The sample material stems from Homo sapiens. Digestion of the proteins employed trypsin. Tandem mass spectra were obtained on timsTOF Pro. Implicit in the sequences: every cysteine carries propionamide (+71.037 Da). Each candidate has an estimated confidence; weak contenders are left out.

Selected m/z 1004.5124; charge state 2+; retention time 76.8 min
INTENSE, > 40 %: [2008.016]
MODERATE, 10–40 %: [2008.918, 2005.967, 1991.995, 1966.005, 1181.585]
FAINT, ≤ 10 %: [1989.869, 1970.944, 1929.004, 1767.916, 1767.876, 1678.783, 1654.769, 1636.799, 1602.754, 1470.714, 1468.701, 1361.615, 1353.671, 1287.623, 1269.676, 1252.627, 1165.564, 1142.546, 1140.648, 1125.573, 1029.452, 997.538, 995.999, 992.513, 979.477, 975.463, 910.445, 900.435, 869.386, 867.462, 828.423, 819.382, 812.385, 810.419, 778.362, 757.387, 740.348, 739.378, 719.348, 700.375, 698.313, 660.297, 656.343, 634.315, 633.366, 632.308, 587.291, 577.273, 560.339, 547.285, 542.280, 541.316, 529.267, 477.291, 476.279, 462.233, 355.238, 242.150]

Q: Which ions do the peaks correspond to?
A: p = 2008.016, b4 = 541.316, b5 = 656.343, b6-NH3 = 740.348, p-NH3^2 = 995.999, b3 = 355.238, b7 = 828.423, b7-H2O = 810.419, b2 = 242.150, y4 = 476.279, b6 = 757.387, b10 = 1142.546, y14-NH3 = 1636.799, b14-NH3 = 1602.754, b6-H2O = 739.378

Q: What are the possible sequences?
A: LQIWDTAGQESFRSITR (very strong)

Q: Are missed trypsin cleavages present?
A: Count: 1. Location: after R13.

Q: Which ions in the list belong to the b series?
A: b2, b3, b4, b5, b6, b7 and b10.

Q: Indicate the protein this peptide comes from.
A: Ras-related protein Rab-2A (RAB2A, P61019), residues 57 to 73; the same sequence is also encoded elsewhere (other genes: 1).